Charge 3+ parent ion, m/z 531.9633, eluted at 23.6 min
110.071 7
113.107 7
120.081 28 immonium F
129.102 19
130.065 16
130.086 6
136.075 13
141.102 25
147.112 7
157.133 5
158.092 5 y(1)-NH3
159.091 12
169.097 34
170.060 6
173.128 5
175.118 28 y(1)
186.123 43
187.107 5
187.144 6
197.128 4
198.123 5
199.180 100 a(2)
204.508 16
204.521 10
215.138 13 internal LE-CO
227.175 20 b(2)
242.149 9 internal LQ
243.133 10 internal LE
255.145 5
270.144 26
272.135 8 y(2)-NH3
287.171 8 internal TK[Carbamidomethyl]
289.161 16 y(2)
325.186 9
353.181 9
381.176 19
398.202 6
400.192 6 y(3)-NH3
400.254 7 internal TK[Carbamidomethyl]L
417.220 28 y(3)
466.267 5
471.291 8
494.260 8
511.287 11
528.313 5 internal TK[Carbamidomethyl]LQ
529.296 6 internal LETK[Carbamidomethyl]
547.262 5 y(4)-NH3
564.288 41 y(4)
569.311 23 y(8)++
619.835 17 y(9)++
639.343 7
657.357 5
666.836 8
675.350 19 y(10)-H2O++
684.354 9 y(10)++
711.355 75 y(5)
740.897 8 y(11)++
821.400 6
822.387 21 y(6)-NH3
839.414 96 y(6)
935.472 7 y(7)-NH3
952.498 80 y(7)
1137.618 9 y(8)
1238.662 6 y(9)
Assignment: LLETK[Carbamidomethyl]LQFFQNR
Confidence in the match: fairly high
Modified residues: carbamidomethylation on K5
Calculated mass: 1592.8675 Da
Bonds covered: 11 of 11
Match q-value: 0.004
Measured neutral mass: 1592.868 Da
Residues whose order the peaks leave open: none

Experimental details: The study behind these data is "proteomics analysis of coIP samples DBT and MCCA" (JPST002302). The sample derives from Mus musculus. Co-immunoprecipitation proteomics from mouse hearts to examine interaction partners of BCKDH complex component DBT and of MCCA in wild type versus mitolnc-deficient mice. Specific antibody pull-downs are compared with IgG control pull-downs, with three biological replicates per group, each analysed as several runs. Conditions of this sample: treatment: anti-MCCA antibody pull-down. Proteins were subjected to digestion with trypsin. The spectra come from Q Exactive, and fragmentation was by HCD.